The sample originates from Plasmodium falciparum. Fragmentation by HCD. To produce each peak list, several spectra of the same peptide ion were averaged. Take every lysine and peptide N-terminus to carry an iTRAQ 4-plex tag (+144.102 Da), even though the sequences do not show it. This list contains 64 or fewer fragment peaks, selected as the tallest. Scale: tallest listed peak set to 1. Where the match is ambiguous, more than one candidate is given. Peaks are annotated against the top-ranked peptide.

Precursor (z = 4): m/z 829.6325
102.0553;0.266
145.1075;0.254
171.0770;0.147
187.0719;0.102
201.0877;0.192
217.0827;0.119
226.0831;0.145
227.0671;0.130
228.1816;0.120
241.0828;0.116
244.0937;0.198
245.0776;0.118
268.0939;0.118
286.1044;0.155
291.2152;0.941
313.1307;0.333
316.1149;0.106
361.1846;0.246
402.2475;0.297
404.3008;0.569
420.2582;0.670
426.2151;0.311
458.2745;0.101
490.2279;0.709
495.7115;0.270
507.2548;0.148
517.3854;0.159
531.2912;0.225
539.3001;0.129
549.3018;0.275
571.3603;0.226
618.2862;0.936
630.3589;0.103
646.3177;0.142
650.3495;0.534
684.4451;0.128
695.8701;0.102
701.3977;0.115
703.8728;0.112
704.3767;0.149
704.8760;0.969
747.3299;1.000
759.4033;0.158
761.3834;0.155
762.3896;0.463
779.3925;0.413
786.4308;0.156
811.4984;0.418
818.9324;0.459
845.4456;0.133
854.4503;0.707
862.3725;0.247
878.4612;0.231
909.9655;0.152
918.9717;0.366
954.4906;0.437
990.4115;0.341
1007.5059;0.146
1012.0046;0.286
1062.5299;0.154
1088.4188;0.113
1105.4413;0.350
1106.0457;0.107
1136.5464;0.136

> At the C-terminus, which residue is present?
Lysine, i.e. K.

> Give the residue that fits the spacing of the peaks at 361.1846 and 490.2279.
The gap comes to 129.0433. The residue that fits is glutamate (E), residue mass 129.0426.

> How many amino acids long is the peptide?
Peptide length = 25 residues.

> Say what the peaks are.
291.2152,y1
420.2582,y2
549.3018,y3
650.3495,y4
779.3925,y5
878.4612,y6
1007.5059,y7
1136.5464,y8
704.8760,y9++
762.3896,y10++
818.9324,y11++
854.4503,y12++
918.9717,y13++
954.4906,y14++
1012.0046,y15++
1062.5299,y16++
1106.0457,y17++
361.1846,b2
490.2279,b3
618.2862,b4
747.3299,b5
990.4115,b7
1105.4413,b8
402.2475,y2-H2O
531.2912,y3-H2O
761.3834,y5-H2O
695.8701,y9-H2O++
845.4456,y12-H2O++
909.9655,y13-H2O++
1088.4188,b8-NH3
187.0719,internal DA
201.0877,internal AE
217.0827,internal TD
226.0831,internal EN-H2O
227.0671,internal ED-H2O
244.0937,internal EN
245.0776,internal ED
316.1149,internal DAE
630.3589,internal IDKE
646.3177,internal DKEE
102.0553,imm. E
145.1075,whole tag

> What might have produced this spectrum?
SEEQENEDSTDAEAIDKEEVETEEK (prob. 99%)